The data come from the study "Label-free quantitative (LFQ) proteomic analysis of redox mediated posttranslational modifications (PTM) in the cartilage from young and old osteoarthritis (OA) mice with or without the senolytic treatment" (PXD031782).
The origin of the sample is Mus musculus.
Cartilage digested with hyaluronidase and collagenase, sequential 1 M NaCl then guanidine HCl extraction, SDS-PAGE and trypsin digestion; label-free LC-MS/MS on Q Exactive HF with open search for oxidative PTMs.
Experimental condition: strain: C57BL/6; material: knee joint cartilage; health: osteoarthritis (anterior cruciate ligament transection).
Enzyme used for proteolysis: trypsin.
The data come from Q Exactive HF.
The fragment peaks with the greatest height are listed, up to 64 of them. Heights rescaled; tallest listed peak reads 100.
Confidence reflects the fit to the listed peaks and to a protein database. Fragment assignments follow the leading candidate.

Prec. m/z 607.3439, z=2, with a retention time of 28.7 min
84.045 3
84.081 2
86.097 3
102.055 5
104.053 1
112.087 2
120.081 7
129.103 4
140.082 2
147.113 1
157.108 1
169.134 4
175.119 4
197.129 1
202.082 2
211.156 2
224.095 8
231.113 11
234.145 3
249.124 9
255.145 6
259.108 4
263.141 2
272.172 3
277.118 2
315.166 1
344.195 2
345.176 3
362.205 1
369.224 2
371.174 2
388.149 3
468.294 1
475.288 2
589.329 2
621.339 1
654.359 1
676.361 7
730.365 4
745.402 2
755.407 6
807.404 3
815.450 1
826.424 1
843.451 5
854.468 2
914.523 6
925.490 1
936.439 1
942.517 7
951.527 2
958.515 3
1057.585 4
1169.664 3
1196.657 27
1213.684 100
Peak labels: 1213.684 is precursor, 942.517 is b8, 914.523 is a8, 255.145 is y2-NH3, 843.451 is b7, 1057.585 is y9, 175.119 is y1, 730.365 is b6, 86.097 is immonium L/I, 958.515 is y8, 272.172 is y2, 112.087 is immonium R-NH3, 745.402 is y6, 315.166 is b5^2, 826.424 is b7-NH3, 157.108 is y1-H2O, 925.490 is b8-NH3
Suggested sequence: RVNVC(+57.02)TLVPR
Assignment confidence: high, 90%
PTMs: carbamidomethylation on C5
Calculated monoisotopic mass: 1212.6761 Da
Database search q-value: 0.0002
Residues whose order the peaks leave open: N3-V4